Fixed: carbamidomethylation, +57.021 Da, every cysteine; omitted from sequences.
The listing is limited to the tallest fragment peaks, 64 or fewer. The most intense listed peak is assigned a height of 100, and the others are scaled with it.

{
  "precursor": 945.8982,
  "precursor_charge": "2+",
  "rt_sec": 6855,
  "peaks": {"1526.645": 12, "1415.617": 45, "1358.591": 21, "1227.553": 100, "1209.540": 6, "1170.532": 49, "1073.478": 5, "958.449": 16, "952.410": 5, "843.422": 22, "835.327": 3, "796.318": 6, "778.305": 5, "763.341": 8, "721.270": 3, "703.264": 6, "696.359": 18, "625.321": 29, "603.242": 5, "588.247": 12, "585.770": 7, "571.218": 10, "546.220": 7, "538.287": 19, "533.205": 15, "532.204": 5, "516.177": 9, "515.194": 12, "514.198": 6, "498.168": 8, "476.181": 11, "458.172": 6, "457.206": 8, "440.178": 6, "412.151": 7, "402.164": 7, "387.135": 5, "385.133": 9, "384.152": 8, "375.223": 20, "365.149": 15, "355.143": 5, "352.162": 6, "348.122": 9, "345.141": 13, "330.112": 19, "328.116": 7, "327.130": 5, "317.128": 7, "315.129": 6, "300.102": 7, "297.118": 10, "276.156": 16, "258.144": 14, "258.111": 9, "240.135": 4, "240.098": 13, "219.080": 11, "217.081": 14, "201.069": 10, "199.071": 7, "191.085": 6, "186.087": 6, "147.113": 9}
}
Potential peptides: {"MSEQGMGPDDFASYVEK": "99%"}
Modifications: none | Formula: C80H119N19O30S2 | Cleavages seen: 15 of 16 | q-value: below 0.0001 | Source protein: Trigger factor (tig, Q6MH01) | Position in protein: 323-339 | Organism: Bdellovibrio bacteriovorus | Residues the ladder does not order: M1-S2
Assignments: 147.113 (y1), 186.087 (internal QG), 191.085 (a2), 199.071 (internal SE-H2O), 201.069 (b2-H2O), 217.081 (internal SE), 219.080 (b2), 240.098 (internal EQ-H2O), 258.111 (internal EQ), 258.144 (y2-H2O), 276.156 (y2), 297.118 (internal EQG-H2O), 315.129 (internal EQG), 317.128 (internal QGM), 327.130 (internal SEQ-H2O), 328.116 (internal PDD), 330.112 (b3-H2O), 345.141 (internal SEQ), 348.122 (b3), 375.223 (y3), 385.133 (internal GPDD), 402.164 (internal SEQG), 458.172 (b4-H2O), 476.181 (b4), 515.194 (b5-H2O), 516.177 (b5-NH3), 533.205 (b5), 538.287 (y4), 546.220 (internal PDDFA), 585.770 (y10^2+), 625.321 (y5), 696.359 (y6), 721.270 (b7), 763.341 (y14-H2O^2+), 843.422 (y7), 958.449 (y8), 1073.478 (y9), 1170.532 (y10), 1209.540 (y11-H2O), 1227.553 (y11), 1358.591 (y12), 1415.617 (y13), 1526.645 (y14-NH3)

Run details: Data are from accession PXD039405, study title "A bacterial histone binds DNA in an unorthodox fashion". The sample: organism: Bdellovibrio bacteriovorus; material: cells; extract: whole cell extract; method: Q Exactive, HCD, 120 min gradient. Digestion enzyme: trypsin. Fragment ions were generated by HCD.